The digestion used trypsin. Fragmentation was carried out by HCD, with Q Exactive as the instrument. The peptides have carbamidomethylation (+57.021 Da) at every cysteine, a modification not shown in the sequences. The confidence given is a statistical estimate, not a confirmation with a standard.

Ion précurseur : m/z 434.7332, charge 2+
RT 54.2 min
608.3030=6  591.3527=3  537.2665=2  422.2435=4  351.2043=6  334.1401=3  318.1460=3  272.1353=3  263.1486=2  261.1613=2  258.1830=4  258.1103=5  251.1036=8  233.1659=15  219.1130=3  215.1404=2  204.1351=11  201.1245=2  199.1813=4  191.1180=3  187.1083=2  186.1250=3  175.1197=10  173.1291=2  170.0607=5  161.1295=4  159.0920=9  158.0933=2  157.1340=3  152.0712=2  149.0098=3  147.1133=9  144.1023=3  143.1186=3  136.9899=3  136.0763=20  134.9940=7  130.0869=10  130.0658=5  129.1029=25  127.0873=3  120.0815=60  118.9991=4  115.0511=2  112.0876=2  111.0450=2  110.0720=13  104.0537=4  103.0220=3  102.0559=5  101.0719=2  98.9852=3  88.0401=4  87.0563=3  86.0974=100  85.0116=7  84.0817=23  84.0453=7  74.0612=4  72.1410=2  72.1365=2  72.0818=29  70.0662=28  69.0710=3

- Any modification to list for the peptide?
  No, none.

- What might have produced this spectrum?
  1. LFADAFGK 99%

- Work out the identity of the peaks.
  y1 at 147.1133 | y2 at 204.1351 | y3 at 351.2043 | y4 at 422.2435 | y5 at 537.2665 | y6 at 608.3030 | b2 at 261.1613 | y1-H2O at 129.1029 | y1-NH3 at 130.0869 | y2-H2O at 186.1250 | y2-NH3 at 187.1083 | a2 at 233.1659 | internal-FA-CO at 191.1180 | internal-FA at 219.1130 | internal-ADA at 258.1103 | internal-FAD at 334.1401 | imm(K-NH3) at 84.0817 | imm(L/I) at 86.0974 | imm(D) at 88.0401 | imm(F) at 120.0815

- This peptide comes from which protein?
  Transaldolase (talB, A0A2C9CH83, Kuenenia stuttgartiensis), residues 355 to 362.

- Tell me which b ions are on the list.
  b2.

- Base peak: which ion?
  Identity of m/z 86.0974: imm(L/I) - the immonium ion of leucine or isoleucine.

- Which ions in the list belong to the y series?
  y1, y2, y3, y4, y5 and y6.